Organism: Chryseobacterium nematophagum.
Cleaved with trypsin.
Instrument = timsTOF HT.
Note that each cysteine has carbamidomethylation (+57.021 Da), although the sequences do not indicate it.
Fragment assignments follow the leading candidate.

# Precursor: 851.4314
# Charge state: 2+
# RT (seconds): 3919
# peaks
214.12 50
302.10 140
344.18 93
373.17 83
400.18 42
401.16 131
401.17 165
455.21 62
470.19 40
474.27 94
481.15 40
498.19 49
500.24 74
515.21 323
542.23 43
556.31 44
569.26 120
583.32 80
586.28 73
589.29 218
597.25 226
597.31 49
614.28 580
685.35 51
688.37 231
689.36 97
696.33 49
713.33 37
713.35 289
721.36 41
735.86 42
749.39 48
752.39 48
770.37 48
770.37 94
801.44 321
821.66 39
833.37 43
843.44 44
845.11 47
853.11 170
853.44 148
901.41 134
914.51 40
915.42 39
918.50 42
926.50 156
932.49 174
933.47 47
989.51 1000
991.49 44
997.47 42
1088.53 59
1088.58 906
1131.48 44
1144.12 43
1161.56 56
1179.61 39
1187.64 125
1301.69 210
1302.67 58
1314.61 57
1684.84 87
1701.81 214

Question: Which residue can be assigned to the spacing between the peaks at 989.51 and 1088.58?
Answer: They sit 99.07 apart, and that matches valine (V) (residue mass 99.07).

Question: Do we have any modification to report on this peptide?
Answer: No, there is none to report.

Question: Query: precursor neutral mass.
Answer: The calculation (m/z − 1.00728) × 2 returns 1700.848 Da.

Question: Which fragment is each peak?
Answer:
214.12  internal-VN
302.10  b3
373.17  a4
400.18  internal-DAVN
401.17  b4
474.27  y4
498.19  b5-NH3
515.21  b5
586.28  a6
589.29  y5
597.25  b6-NH3
614.28  b6
685.35  a7
688.37  y6
696.33  b7-NH3
713.35  b7
770.37  b8
801.44  y7
901.41  b9
932.49  y8
989.51  y9
997.47  b10-NH3
1088.58  y10
1187.64  y11
1301.69  y12

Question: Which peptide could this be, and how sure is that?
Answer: {"DDAVNVVGMLVDEAVR": "99%"}

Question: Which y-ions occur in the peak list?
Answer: y4, y5, y6, y7, y8, y9, y10, y11 and y12.